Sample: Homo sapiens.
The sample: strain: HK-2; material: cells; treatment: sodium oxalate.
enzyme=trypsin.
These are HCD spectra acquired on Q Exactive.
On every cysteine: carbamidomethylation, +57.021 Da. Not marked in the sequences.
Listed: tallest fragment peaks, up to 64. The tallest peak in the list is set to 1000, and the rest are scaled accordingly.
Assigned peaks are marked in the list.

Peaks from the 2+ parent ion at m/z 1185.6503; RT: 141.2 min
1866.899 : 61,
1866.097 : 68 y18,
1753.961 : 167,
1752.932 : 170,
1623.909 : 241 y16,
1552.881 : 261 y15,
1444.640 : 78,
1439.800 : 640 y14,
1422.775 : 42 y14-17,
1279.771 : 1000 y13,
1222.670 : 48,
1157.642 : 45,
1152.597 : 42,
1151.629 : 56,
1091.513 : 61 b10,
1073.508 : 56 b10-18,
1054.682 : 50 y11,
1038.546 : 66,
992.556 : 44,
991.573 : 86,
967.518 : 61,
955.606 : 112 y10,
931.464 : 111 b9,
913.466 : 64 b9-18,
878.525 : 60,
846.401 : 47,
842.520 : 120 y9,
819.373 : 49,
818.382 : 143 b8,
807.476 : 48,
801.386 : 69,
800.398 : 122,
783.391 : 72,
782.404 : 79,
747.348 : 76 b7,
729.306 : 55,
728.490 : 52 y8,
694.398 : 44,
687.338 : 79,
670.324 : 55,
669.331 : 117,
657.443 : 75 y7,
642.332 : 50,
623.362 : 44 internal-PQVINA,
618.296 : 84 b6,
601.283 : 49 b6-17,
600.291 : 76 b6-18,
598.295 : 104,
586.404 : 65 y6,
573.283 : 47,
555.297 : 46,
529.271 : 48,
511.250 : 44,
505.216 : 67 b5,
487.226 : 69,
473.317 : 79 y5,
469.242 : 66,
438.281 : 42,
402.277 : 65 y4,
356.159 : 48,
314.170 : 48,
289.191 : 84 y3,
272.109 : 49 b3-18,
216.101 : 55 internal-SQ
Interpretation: MSASQLEALCPQVINAALALAAK [very strong]
Chemical formula: C102H176N28O32S2 | Monoisotopic mass: 2369.2447 Da | Bonds covered: 15 of 22 | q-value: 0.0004 | Source protein: Catenin alpha-1 (CTNNA1, P35221) | Protein positions: 452-474 | Taxon: Homo sapiens | Neutral mass: 2369.286 Da | Order not shown by the fragments: M1-Q5, P11-Q12, A21-K23